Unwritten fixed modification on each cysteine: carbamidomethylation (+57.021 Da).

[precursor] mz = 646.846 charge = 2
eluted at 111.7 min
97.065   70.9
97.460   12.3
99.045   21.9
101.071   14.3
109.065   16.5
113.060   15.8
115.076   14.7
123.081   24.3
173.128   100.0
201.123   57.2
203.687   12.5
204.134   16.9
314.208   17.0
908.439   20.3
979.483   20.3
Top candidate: ISLDTQLSM[+15.9949]LR (tentative)
Measured neutral mass: 1291.677 Da
Peak assignments: 101.071 = immonium Q | 173.128 = a2 | 201.123 = b2 | 314.208 = b3 | 979.483 = y8

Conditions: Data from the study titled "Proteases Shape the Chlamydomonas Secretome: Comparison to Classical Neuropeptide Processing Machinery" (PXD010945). The sample is from Chlamydomonas reinhardtii. Sample details: material: soluble secretome of mating gametes; extract: SDS-PAGE gel slice, tryptic digest. Proteins were proteolysed with trypsin. The peptides were measured on Orbitrap Fusion.